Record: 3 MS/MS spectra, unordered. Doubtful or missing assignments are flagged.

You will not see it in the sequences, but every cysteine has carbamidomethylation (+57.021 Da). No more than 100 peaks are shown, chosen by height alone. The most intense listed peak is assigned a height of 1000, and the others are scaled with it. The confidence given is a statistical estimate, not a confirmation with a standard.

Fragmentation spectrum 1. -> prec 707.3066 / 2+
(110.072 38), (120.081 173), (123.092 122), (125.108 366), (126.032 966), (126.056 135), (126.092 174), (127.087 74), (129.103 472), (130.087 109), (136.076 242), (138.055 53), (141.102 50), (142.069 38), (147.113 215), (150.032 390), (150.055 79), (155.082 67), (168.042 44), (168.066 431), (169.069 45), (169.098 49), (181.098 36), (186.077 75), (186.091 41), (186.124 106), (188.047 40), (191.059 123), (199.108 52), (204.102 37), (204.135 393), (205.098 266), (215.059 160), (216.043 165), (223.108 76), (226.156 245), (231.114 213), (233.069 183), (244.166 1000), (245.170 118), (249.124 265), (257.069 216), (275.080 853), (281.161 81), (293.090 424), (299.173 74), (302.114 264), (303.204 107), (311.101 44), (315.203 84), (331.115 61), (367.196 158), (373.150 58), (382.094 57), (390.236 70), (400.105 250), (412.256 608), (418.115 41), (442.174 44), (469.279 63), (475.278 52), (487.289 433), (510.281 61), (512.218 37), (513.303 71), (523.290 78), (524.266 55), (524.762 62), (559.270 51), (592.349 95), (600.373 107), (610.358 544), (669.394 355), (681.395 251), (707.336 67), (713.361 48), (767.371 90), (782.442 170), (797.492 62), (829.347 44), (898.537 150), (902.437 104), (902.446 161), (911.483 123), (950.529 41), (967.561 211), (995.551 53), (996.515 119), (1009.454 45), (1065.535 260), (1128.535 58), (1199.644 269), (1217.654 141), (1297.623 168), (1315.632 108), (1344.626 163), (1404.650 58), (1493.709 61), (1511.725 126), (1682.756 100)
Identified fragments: 147.113 y1 +K, 204.135 y2 +G, 303.204 y3 +V, 390.236 y4 +S, 487.289 y5 +P, 600.373 y6 +L, 767.371 y7 +S[Phospho], 996.515 y9 +TK, 129.103 y1-H2O, 130.087 y1-NH3, 186.124 y2-H2O, 469.279 y5-H2O, 669.394 y7-H3PO4, 797.492 y8-H3PO4, 898.537 y9-H3PO4, 1065.535 y10-H3PO4, 829.347 b7-H3PO4, 223.108 a2, 136.076 Y immonium
Candidate: YSS[Phospho]TKS[Phospho]LPSVGK
Conf.: 0.70
Runners-up: YS[Phospho]STKS[Phospho]LPSVGK 0.25
The fragments leave the site open.
Protein: Tight junction protein ZO-1-like (A0A913X555)

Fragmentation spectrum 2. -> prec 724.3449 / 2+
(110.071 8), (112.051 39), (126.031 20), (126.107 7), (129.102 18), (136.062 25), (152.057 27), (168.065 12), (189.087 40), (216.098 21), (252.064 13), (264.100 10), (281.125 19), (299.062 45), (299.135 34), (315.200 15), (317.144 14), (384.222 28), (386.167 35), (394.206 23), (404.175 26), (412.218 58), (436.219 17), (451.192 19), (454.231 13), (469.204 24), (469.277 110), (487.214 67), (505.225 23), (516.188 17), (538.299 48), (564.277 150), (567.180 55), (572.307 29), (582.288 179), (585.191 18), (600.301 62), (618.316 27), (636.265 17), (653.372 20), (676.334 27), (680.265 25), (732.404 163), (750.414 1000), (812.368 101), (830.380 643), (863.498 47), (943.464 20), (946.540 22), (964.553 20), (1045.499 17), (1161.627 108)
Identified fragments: 315.200 y3 +PAK, 469.277 y5 +PG, 636.265 y6 +S[Phospho], 830.380 y8 +PP, 943.464 y9 +I, 189.087 b2 +TS, 404.175 b4 +SQ, 505.225 b5 +T, 618.316 b6 +I, 129.102 y1-H2O, 538.299 y6-H3PO4, 732.404 y8-H3PO4, 812.368 y8-H2O, 946.540 y10-H3PO4, 1161.627 y12-H3PO4, 386.167 b4-H2O, 487.214 b5-H2O, 600.301 b6-H2O, 216.098 internal SQ, 299.135 internal SQT-H2O, 317.144 internal SQT, 516.188 internal PPS[Phospho]PG
Candidate: TSSQTIPPS[Phospho]PGPAK
Conf.: 0.50
Runners-up: TSS[Phospho]QTIPPSPGPAK 0.40; TSSQT[Phospho]IPPSPGPAK 0.05
The fragments leave the site open.
Protein: C2 domain-containing protein (A0A913YG55)

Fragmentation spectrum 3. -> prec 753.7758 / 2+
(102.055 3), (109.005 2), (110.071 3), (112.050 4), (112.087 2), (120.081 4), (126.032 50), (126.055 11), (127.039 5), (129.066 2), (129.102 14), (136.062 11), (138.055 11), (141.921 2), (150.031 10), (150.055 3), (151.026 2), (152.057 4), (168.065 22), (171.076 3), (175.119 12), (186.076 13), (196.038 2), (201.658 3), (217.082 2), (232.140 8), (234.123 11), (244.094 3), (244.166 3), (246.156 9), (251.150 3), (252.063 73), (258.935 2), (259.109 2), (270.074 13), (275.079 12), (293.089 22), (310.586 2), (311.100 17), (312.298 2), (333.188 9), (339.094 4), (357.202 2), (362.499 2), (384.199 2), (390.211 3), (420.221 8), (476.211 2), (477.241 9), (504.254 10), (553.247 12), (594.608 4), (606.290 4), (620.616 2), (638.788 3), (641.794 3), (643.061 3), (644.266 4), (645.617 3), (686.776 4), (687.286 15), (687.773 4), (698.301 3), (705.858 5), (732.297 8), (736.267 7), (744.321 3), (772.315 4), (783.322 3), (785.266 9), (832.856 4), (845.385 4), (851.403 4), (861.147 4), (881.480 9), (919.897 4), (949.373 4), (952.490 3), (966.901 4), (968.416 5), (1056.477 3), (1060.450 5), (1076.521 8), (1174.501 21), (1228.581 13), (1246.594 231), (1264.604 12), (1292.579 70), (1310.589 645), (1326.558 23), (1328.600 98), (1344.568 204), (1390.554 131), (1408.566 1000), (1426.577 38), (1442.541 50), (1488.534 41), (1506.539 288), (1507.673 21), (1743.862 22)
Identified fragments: 175.119 y1 +R, 232.140 y2 +G, 333.188 y3 +T, 949.373 y9, 553.247 y10++ +R, 606.290 y6-H3PO4, 851.403 y9-H3PO4, 504.254 y10-H3PO4++, 1174.501 y11-H3PO4, 171.076 b2-CH4SO, 785.266 b7-H2O, 1506.539 precursor, 112.087 R-NH3 immonium, 120.081 F immonium
Candidate: SM[Oxidation]S[Phospho]RTGSFGS[Phospho]TGR
Conf.: 0.25
Runners-up: SM[Oxidation]S[Phospho]RTGS[Phospho]FGSTGR 0.15; SM[Oxidation]S[Phospho]RTGSFGST[Phospho]GR 0.10; S[Phospho]M[Oxidation]SRTGSFGS[Phospho]TGR 0.10
The fragments leave the site open.

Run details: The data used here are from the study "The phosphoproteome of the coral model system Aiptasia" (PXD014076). Species of origin: Exaiptasia diaphana. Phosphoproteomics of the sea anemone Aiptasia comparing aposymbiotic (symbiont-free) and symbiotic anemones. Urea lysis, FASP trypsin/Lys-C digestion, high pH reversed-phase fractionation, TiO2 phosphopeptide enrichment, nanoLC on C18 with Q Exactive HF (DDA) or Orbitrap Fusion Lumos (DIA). The digesting enzyme was trypsin. Peaks come from MaxQuant's processed lists, in which most multiply charged fragments are given as 1+.